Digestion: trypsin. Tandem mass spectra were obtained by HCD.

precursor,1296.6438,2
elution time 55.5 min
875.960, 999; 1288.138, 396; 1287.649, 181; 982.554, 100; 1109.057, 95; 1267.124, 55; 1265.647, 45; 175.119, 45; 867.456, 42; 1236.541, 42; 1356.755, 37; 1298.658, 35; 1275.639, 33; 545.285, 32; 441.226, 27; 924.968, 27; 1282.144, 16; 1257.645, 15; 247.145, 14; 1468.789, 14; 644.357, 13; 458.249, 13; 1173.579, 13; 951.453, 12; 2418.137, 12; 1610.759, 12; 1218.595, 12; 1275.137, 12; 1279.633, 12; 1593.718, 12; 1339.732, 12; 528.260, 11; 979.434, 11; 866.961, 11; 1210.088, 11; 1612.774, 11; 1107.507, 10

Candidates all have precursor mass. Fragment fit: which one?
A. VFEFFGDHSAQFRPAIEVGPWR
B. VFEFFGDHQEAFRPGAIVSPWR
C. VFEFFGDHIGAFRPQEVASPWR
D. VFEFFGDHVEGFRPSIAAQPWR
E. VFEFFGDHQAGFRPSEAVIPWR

Candidate B.

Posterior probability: 99%
Ions assigned:
| m/z | ion |
|---|---|
| 175.119 | y1+ |
| 247.145 | b2+ |
| 441.226 | y3-NH3+ |
| 458.249 | y3+ |
| 528.260 | y4-NH3+ |
| 545.285 | y4+ |
| 644.357 | y5+ |
| 866.961 | y15-H2O++ |
| 867.456 | y15-NH3++ |
| 875.960 | y15++ |
| 924.968 | y16-NH3++ |
| 979.434 | b8+ |
| 982.554 | y9+ |
| 1107.507 | b9+ |
| 1109.057 | y19++ |
| 1173.579 | y20++ |
| 1236.541 | b10+ |
| 1287.649 | precursor-H2O++ |
| 1288.138 | precursor-NH3++ |
| 1339.732 | y12-NH3+ |
| 1356.755 | y12+ |
| 1468.789 | y13-NH3+ |
| 1593.718 | b13-NH3+ |
| 1610.759 | b13+ |
| 2418.137 | b21+ |